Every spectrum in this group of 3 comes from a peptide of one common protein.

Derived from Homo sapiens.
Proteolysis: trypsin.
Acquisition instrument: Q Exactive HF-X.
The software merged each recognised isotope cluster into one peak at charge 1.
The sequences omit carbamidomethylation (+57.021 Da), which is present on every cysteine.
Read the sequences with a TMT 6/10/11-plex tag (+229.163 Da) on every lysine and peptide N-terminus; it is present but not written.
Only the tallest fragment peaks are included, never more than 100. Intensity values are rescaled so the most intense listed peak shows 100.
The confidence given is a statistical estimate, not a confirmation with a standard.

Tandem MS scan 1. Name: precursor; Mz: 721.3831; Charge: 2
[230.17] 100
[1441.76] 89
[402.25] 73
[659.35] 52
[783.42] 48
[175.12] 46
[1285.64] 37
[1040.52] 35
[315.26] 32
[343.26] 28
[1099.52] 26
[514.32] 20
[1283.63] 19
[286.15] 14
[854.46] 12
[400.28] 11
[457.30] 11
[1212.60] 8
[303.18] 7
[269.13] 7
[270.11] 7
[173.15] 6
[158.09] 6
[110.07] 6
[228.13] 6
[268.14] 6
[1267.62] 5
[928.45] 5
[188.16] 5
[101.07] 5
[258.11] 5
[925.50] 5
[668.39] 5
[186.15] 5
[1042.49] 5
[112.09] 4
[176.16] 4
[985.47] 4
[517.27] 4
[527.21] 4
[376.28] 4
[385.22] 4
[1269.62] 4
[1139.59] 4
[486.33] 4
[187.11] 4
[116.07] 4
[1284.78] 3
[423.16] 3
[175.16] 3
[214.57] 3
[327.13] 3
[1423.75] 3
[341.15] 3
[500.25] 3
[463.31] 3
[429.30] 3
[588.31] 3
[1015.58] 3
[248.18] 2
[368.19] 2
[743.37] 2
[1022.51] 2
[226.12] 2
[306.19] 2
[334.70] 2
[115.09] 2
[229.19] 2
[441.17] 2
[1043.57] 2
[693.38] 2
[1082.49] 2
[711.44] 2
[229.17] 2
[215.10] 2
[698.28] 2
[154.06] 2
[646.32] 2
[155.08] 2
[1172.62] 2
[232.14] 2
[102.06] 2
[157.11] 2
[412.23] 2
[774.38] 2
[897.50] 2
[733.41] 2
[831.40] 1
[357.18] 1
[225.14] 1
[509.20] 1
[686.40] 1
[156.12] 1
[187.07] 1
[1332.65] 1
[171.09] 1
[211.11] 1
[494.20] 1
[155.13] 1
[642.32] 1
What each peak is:
175.12,y1
303.18,y2
402.25,y3
517.27,y4
588.31,y5
659.35,y6
774.38,y7
831.40,y8
928.45,y9
985.47,y10
1042.49,y11
1099.52,y12
343.26,b1
400.28,b2
457.30,b3
514.32,b4
668.39,b6
783.42,b7
854.46,b8
925.50,b9
1040.52,b10
1139.59,b11
157.11,y1-H2O
158.09,y1-NH3
286.15,y2-NH3
385.22,y3-NH3
500.25,y4-NH3
642.32,y6-NH3
1082.49,y12-NH3
1022.51,b10-H2O
315.26,a1
429.30,a3
486.33,a4
897.50,a9
1441.76,precursor
155.08,GP internal
187.07,DA internal
187.11,DV-CO internal
215.10,DV internal
228.13,VQ internal
258.11,DAA internal
269.13,GGGP internal
270.11,PGD internal
327.13,GPGD internal
341.15,PGDA internal
357.18,AADV internal
527.21,PGDAAD internal
101.07,immonium Q
112.09,immonium R-NH3
230.17,cleaved tag
Peptide: IGGGPGDAADVQR (confidence 99%)

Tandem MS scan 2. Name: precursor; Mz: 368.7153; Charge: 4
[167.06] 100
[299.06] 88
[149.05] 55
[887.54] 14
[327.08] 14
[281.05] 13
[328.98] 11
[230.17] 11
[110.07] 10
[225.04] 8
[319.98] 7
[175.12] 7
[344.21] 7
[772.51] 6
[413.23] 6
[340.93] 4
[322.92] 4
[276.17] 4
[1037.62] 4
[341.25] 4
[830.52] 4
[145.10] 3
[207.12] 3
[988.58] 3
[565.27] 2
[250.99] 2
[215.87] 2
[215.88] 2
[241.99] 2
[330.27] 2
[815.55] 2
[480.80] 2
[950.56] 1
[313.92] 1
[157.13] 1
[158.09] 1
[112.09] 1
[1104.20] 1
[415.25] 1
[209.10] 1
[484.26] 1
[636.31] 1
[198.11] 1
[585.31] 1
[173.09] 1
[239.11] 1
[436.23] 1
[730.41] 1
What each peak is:
175.12,y1
276.17,y2
413.23,y3
207.12,y3^2
484.26,y4
585.31,y5
344.21,b1
415.25,b2
772.51,b3
887.54,b4
988.58,b5
158.09,y1-NH3
198.11,y3-H2O^2
110.07,immonium H
112.09,immonium R-NH3
230.17,cleaved tag
Peptide: NAKDTAHTR (confidence 99%)

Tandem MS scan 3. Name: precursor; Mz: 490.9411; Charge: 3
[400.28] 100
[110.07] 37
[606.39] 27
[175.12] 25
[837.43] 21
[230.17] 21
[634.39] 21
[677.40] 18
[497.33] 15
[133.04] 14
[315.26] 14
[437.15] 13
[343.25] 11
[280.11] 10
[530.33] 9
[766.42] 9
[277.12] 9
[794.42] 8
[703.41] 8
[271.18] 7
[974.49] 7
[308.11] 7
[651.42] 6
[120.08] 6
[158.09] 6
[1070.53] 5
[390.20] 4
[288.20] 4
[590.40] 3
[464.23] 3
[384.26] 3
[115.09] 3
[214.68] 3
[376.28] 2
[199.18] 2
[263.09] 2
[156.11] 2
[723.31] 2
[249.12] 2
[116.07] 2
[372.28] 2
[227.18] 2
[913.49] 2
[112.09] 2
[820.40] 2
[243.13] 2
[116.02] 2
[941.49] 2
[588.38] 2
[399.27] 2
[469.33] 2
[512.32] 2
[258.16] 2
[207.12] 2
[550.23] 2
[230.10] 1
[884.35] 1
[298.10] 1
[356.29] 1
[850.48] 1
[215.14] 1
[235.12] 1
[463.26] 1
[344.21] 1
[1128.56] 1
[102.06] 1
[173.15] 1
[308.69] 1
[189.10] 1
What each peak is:
175.12,y1
288.20,y2
530.33,y4
677.40,y5
837.43,y6
974.49,y7
1128.56,y9
343.25,b1
400.28,b2
497.33,b3
634.39,b4
794.42,b5
941.49,b6
1070.53,b7
158.09,y1-NH3
271.18,y2-NH3
384.26,y3-NH3
512.32,y4-H2O
820.40,y6-NH3
308.69,b4-H2O^2
315.26,a1
372.28,a2
469.33,a3
606.39,a4
766.42,a5
913.49,a6
199.18,LL-CO internal
207.12,PH-CO internal
215.14,EL-CO internal
227.18,LL internal
235.12,PH internal
243.13,EL internal
249.12,FE-CO internal
277.12,FE internal
280.11,CF-CO internal
298.10,HC internal
308.11,CF internal
390.20,FEL internal
437.15,CFE internal
550.23,CFEL internal
102.06,immonium E
110.07,immonium H
112.09,immonium R-NH3
120.08,immonium F
133.04,immonium C(cam)
230.17,cleaved tag
Peptide: IGPHCFELLR (confidence 99%)

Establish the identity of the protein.
Ribosomal protein S6 kinase beta-2 (RPS6KB2, Q9UBS0).

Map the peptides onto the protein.
IGPHCFELLR (62-71), NAKDTAHTR (109-117), IGGGPGDAADVQR (312-324).

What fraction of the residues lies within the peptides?
7% (32 of 482 residues).